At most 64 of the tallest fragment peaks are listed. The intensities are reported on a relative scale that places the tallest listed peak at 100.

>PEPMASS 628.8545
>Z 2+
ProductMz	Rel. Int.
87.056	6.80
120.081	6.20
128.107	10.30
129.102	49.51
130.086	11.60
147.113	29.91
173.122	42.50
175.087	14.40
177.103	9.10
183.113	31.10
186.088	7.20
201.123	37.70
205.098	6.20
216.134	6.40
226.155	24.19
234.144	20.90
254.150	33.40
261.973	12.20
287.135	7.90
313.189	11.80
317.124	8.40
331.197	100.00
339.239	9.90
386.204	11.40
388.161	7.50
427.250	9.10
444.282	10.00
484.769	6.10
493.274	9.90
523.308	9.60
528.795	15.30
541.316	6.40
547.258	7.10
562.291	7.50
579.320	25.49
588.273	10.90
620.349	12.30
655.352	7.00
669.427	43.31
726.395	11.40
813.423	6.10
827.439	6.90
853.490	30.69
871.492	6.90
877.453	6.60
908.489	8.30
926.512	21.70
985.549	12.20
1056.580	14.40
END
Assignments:
mz,ion
87.056,imm. N
129.102,y(1)-H2O+
130.086,y(1)-NH3+
147.113,y(1)+
183.113,b(2)-H2O+
186.088,int(AN)
201.123,b(2)+
216.134,y(2)-H2O+
226.155,int(PK)
234.144,y(2)+
254.150,b(3)-H2O+
287.135,int(TAN)
313.189,y(3)-H2O+
317.124,int(NW[Oxidation])
331.197,y(3)+
339.239,int(PKI)
386.204,b(4)+
388.161,int(ANW[Oxidation])
427.250,y(4)-NH3+
444.282,y(4)+
484.769,y(8)-NH3++
493.274,y(8)++
528.795,y(9)++
541.316,int(W[Oxidation]PKI)
579.320,y(10)++
588.273,b(5)+
620.349,precursor-NH3++
669.427,y(6)+
813.423,b(7)+
853.490,y(7)-H2O+
871.492,y(7)+
908.489,b(8)-H2O+
926.512,b(8)+
985.549,y(8)+
1056.580,y(9)+
Best hit: VTANW[Oxidation]PKIPSK (very likely)
Precursor mass error: +1.6 ppm; Matched intensity: 81%; Bond coverage: 9 of 10; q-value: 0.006; Measured neutral mass: 1255.694 Da; Residues whose order the peaks leave open: P6-K7

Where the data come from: Origin (species): Xenopus laevis. The study asks how folate receptor 1 (FOLR1) acts during neural tube formation beyond its role in folate transport. FOLR1 was immunoprecipitated from lysates of neurulating Xenopus laevis embryos, and the co-precipitated proteins were identified by LC-MS/MS. Control immunoprecipitations used anti-GFP antibody or normal rabbit IgG. Proteolytic enzyme: trypsin. The mass spectrometer used for acquisition was Q Exactive.